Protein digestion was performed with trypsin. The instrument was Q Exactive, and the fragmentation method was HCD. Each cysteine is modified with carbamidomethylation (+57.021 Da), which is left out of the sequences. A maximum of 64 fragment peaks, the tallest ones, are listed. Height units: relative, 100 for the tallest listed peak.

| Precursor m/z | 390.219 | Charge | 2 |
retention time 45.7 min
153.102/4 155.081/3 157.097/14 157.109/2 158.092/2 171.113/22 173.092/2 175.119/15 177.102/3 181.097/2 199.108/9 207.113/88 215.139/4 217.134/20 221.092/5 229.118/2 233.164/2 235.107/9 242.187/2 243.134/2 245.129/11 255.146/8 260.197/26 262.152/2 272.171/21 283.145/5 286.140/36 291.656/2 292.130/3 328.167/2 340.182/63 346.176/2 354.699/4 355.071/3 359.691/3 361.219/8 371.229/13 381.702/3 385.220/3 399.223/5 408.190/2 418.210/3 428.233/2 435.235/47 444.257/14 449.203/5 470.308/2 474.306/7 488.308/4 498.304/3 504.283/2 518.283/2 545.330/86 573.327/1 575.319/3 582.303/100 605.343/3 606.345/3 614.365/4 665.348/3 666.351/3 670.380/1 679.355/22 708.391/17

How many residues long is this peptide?
7 residues long.

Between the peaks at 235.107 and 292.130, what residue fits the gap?
The difference is 57.023, which corresponds to glycine (G), residue mass 57.021.

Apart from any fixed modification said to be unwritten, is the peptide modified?
The answer is no.

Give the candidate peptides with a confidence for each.
AYGVEIK - strong, 95%

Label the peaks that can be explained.
207.113	a2
235.107	b2
242.187	y2-H2O
260.197	y2
286.140	int(GVE)
292.130	b3
354.699	y6²⁺
371.229	y3-H2O
381.702	p-NH3²⁺
399.223	int(GVEI)
449.203	int(YGVE)
488.308	y4
545.330	y5
708.391	y6